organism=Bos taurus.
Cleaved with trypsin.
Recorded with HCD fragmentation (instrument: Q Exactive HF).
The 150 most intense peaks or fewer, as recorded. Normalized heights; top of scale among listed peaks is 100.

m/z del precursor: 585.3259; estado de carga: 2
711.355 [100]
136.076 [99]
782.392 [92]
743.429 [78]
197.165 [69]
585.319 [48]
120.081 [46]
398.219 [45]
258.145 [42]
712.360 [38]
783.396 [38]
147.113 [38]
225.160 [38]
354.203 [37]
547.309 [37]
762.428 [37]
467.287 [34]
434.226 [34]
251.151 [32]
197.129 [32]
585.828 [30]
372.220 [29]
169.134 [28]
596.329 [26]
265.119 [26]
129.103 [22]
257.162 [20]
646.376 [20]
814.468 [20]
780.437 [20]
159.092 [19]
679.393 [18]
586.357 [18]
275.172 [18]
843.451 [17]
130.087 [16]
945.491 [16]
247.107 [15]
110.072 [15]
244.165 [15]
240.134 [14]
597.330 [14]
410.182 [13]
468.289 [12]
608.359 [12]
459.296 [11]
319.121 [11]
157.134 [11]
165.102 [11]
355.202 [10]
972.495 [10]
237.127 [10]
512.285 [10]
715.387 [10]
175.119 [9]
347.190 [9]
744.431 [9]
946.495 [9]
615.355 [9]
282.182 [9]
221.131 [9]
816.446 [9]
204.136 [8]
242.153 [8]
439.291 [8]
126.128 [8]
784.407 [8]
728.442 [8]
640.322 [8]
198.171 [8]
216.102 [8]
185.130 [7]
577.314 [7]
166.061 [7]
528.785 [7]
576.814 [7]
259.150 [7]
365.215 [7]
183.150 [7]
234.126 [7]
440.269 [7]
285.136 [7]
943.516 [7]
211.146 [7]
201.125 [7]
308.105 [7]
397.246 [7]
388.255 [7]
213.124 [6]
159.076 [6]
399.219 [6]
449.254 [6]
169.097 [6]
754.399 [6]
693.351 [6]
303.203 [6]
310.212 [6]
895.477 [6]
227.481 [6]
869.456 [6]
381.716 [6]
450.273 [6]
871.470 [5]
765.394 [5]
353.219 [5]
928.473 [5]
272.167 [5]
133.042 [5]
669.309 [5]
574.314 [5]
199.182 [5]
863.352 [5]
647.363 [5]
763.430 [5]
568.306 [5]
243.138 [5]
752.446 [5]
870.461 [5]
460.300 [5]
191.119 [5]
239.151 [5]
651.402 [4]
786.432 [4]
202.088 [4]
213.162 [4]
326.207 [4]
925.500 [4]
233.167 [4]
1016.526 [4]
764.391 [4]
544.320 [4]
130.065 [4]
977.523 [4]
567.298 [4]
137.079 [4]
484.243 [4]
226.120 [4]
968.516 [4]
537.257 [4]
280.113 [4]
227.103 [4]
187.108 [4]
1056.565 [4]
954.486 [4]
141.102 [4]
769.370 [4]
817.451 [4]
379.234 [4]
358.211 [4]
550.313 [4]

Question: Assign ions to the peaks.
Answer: y1 (147.113) | y2 (275.172) | y3 (388.255) | y4 (459.296) | y5 (574.314) | y9 (1056.565) | y9++ (528.785) | b2 (242.153) | b5 (596.329) | b6 (711.355) | b7 (782.392) | b8 (895.477) | b9++ (512.285) | y1-H2O (129.103) | y1-NH3 (130.087) | y2-H2O (257.162) | y2-NH3 (258.145) | b6-H2O (693.351) | b7-H2O (764.391) | parent-NH3++ (576.814) | y2-NH3 isotope (259.150) | y4 isotope (460.300) | parent-NH3++ isotope (577.314) | b5 isotope (597.330) | b6 isotope (712.360) | b7 isotope (783.396)

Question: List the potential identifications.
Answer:
#1 IQEPKDALQK [very likely]